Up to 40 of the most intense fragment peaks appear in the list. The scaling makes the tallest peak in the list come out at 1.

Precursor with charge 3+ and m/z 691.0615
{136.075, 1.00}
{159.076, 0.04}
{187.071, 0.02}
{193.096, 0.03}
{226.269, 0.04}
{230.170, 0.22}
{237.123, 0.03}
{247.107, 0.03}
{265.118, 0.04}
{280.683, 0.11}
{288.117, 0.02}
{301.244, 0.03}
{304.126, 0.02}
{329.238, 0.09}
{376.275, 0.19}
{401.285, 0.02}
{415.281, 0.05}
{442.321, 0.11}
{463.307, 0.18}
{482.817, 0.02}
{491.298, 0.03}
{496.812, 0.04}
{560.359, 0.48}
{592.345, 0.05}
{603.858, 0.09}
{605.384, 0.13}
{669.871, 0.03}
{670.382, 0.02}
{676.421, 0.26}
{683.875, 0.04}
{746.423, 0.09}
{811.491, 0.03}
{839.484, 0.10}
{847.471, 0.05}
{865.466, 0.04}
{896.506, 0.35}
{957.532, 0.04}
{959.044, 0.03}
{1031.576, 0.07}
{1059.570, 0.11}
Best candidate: (+229.16)-LK(+229.16)EYVDC(+57.02)LTDK(+229.16) 0.99
Modified residues: a TMT 6/10/11-plex tag on the N-terminus, a TMT 6/10/11-plex tag on K2, carbamidomethylation on C7 and a TMT 6/10/11-plex tag on K11; Elemental formula: C84[13C]12H158N17[15N]3O27S; Mass error: -0.6 ppm; Backbone bonds with an ion: 7 of 10; From protein: Interferon-related developmental regulator 2 (IFRD2, Q12894); Residues whose order the peaks leave open: L1-E3, V5-D6
Interpreted peaks: 376.275 [y1], 491.298 [y2], 592.345 [y3], 865.466 [y5], 415.281 [b3²⁺], 496.812 [b4²⁺], 603.858 [b6²⁺], 683.875 [b7²⁺], 136.075 [immonium Y], 230.170 [intact tag]

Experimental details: The sample was taken from Homo sapiens. Sample conditions: strain: SaOS-2; material: osteosarcoma cells; tmt mix: MST4 overexpression and empty vector control, three replicates each. The peptides come from proteins digested with trypsin. Recorded with HCD fragmentation (instrument: Orbitrap Fusion).